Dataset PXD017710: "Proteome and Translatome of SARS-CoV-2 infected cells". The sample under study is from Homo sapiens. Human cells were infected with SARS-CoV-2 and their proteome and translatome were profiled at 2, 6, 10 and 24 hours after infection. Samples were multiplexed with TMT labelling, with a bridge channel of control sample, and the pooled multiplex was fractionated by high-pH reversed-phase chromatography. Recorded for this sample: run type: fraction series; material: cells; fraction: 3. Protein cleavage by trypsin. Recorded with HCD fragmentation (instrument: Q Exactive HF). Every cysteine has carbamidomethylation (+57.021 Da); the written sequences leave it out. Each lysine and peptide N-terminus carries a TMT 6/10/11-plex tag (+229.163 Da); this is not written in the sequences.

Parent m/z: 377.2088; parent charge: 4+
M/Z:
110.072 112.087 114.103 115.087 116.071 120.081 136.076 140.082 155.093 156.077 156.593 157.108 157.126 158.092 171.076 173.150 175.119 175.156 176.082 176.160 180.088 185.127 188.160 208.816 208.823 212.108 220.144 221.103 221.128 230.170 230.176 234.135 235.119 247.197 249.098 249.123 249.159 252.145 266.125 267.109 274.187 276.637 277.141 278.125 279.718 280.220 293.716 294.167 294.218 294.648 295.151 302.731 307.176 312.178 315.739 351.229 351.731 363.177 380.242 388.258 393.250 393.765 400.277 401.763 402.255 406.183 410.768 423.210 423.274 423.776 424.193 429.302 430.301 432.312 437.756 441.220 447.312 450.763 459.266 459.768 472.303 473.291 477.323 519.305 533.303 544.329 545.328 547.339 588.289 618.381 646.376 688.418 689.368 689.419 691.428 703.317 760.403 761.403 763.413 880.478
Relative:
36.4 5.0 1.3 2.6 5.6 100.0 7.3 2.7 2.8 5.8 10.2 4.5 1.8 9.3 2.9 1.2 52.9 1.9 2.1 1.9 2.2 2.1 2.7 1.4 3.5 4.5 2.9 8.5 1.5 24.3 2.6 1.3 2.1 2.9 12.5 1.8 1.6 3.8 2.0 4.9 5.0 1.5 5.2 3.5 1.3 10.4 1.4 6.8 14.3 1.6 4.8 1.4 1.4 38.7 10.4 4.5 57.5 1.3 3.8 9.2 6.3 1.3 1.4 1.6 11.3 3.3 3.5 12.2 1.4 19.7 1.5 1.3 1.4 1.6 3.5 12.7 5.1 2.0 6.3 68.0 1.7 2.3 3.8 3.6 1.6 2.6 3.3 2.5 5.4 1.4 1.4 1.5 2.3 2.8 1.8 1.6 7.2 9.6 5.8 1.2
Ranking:
  KDTDFEHR (99%)
Elemental formula: C60[13C]8H106N16[15N]2O20
Intensity explained: 67%
Backbone bonds with an ion: 7 of 7
Source protein: ATP-dependent 6-phosphofructokinase, liver type (PFKL, P17858)
Stretches of unproven order: none
Explained peaks:
175.119 → y1
312.178 → y2
156.593 → y2(2+)
441.220 → y3
588.289 → y4
294.648 → y4(2+)
703.317 → y5
294.218 → b1(2+)
351.731 → b2(2+)
402.255 → b3(2+)
459.768 → b4(2+)
533.303 → b5(2+)
157.108 → y1-18
158.092 → y1-17
294.167 → y2-18
295.151 → y2-17
423.210 → y3-18
424.193 → y3-17
212.108 → y3-18(2+)
393.250 → b3-18(2+)
450.763 → b4-18(2+)
249.098 → int(EH-18)
267.109 → int(EH)
110.072 → immonium H
112.087 → immonium R-17
120.081 → immonium F
230.170 → cleaved tag